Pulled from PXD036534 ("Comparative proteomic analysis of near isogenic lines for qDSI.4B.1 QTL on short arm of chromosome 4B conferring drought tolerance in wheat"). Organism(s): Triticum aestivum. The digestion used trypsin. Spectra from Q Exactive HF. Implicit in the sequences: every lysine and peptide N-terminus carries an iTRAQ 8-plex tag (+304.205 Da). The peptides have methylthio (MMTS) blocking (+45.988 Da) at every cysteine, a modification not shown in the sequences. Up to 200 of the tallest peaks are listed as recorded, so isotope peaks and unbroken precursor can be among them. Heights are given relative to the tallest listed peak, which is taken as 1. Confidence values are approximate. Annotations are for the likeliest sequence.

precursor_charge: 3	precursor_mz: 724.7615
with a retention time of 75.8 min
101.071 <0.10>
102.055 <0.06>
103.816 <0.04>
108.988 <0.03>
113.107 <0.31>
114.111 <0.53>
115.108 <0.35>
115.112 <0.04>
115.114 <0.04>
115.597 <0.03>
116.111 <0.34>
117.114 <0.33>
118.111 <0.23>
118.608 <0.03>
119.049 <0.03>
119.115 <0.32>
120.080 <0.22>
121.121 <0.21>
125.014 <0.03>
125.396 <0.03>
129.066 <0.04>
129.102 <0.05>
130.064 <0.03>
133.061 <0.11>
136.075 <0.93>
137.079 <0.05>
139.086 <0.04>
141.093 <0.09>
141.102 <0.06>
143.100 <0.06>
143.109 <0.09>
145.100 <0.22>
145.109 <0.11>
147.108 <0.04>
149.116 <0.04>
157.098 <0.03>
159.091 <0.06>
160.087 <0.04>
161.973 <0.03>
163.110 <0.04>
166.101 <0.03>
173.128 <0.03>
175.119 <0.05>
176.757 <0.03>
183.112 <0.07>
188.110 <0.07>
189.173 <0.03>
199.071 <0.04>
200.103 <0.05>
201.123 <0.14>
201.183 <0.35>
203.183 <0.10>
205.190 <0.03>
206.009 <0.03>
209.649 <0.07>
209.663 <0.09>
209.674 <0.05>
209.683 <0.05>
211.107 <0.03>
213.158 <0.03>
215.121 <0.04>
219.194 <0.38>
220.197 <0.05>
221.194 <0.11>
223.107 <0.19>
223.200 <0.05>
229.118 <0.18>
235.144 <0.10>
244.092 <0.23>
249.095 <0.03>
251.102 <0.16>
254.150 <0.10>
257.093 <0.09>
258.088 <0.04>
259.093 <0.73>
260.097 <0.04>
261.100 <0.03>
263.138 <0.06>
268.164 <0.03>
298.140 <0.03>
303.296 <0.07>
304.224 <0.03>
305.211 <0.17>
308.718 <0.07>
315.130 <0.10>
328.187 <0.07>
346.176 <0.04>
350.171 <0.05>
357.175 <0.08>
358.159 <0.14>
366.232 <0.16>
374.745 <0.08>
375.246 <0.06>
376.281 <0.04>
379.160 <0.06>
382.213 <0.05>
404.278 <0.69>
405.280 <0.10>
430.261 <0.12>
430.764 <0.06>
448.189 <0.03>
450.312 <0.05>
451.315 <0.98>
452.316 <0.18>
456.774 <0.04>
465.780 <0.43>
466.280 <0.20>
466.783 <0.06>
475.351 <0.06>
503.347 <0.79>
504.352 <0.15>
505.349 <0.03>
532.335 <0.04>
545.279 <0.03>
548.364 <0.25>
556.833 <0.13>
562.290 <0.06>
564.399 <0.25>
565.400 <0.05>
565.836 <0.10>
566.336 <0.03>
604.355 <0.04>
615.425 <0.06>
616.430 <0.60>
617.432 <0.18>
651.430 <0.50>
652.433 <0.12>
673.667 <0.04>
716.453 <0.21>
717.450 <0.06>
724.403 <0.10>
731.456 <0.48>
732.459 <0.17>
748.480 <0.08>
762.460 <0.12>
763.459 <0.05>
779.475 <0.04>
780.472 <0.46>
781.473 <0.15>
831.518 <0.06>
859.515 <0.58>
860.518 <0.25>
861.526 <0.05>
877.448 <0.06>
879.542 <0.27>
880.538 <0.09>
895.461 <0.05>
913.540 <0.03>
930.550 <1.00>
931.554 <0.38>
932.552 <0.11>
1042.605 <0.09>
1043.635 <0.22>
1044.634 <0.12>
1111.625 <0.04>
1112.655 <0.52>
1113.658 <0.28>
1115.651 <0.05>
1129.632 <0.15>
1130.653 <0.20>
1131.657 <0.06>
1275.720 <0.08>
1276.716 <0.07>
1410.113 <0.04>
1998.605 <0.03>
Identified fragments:
101.071: imm Q
102.055: imm E
113.107: reporter ion
114.111: reporter ion
115.108: reporter ion
115.112: reporter ion
115.114: reporter ion
116.111: reporter ion
117.114: reporter ion
118.111: reporter ion
119.115: reporter ion
121.121: reporter ion
136.075: imm Y
137.079: imm Y M+1
173.128: internal-IS-CO
183.112: internal-IS-H2O
200.103: internal-QA
201.123: internal-IS
213.158: internal-VI
223.107: internal-SY-CO
229.118: internal-ID
235.144: internal-YV-CO
244.092: internal-DQ
251.102: internal-SY
263.138: internal-YV
305.211: cleaved tag
315.130: internal-DQA
328.187: internal-VID
350.171: internal-SYV
357.175: internal-IDQ
376.281: a1
404.278: b1
405.280: b1 M+1
451.315: y1
452.316: y1 M+1
475.351: a2
503.347: b2
504.352: b2 M+1
564.399: y2
565.400: y2 M+1
616.430: b3
617.432: b3 M+1
651.430: y3
652.433: y3 M+1
731.456: b4
732.459: b4 M+1
762.460: y4-H2O
763.459: y4-H2O M+1
780.472: y4
781.473: y4 M+1
831.518: a5
859.515: b5
860.518: b5 M+1
861.526: b5 M+2
879.542: y5
880.538: y5 M+1
930.550: b6
931.554: b6 M+1
932.552: b6 M+2
1042.605: y6
1043.635: b7
1044.634: b7 M+1
1111.625: y7-H2O
1112.655: b8-H2O
1113.658: b8-H2O M+1
1129.632: y7
1275.720: b9-H2O
1276.716: b9-H2O M+1
Putative peptide: VVIDQAISYVESLK, probability 99%
Molecular formula: C85[13C]14H166N22[15N]2O29 | Monoisotopic mass: 2171.2663 Da | Precursor error: -1.7 ppm | Bonds covered: 13 of 13 | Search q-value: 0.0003 | Neutral mass: 2171.263 Da